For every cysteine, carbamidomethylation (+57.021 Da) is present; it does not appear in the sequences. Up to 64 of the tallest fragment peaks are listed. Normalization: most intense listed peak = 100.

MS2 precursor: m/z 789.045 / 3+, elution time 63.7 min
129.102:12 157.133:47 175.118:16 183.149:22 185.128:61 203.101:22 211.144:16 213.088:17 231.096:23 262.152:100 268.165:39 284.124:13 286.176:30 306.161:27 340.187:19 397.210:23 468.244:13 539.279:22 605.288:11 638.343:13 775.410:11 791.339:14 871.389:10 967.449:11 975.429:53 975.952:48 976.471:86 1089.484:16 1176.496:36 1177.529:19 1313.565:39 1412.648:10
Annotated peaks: 157.133 (a(2)), 175.118 (y(1)), 183.149 (int PL-CO), 185.128 (b(2)), 203.101 (int TE-CO), 211.144 (int PL), 213.088 (int TE-H2O), 231.096 (int TE), 262.152 (y(2)), 268.165 (b(3)-H2O), 286.176 (b(3)), 340.187 (int EPL), 397.210 (b(4)-H2O), 468.244 (int PLEQ), 539.279 (int PLEQA), 605.288 (y(5)), 791.339 (y(7)), 967.449 (y(18)-NH3^2), 975.429 (y(9)), 975.952 (y(18)^2), 1089.484 (y(10)), 1176.496 (y(11)), 1313.565 (y(12)), 1412.648 (y(13))
Candidates, best first:
1. LATEPLEQAVHSNPSGEEVDSR (confidence 0.99)
Elemental formula: C98H157N29O39; Calculated mass: 2364.1193 Da; Share of listed intensity explained: 79%; Bonds covered: 12 of 21; Neutral mass: 2364.113 Da; Order taken from the database: L1-A2, P5-A9, P14-S15, G16-E17, E18-D20

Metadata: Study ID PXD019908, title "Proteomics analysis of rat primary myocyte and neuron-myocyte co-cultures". The sample originates from Rattus norvegicus. The proteins were cleaved with trypsin. The experiment used Q Exactive as its mass spectrometer.